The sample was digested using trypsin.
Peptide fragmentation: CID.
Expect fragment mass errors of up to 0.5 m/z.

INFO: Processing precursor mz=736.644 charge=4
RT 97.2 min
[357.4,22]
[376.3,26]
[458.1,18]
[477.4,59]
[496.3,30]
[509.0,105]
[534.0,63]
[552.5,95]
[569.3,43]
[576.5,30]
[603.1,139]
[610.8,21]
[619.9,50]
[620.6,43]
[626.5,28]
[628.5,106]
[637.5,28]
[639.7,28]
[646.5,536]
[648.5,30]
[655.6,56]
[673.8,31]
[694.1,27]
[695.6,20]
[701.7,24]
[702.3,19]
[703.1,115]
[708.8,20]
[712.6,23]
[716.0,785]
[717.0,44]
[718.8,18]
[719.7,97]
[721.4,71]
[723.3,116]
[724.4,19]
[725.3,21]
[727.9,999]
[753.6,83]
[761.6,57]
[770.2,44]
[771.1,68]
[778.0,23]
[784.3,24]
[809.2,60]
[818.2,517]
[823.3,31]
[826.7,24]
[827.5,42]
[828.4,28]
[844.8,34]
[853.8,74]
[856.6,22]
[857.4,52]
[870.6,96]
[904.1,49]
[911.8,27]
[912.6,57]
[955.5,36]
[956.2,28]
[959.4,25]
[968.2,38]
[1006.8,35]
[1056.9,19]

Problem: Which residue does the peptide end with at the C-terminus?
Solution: Lysine (K)

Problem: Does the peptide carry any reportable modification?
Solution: Affirmative: a TMT 6/10/11-plex tag on the N-terminus and a TMT 6/10/11-plex tag on K24.

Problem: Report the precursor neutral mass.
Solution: The value is 2942.547 Da, the product of (m/z − 1.00728) and 4.

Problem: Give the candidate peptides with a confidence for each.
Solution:
#1 (tmt)-DVLTSTYGATAETLSTSTTTHVTK(tmt) (confidence 99%)

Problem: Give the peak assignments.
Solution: 727.9 is y19-H2O³⁺; 646.5 is y10²⁺; 818.2 is y13²⁺; 603.1 is y9²⁺ or y15³⁺; 703.1 is y11²⁺; 509.0 is y7²⁺; 719.7 is b12²⁺; 870.6 is b15²⁺; 552.5 is y8²⁺; 753.6 is y12²⁺; 477.4 is y2; 904.1 is y15²⁺; 968.2 is y17²⁺; 576.5 is y3; 376.3 is y1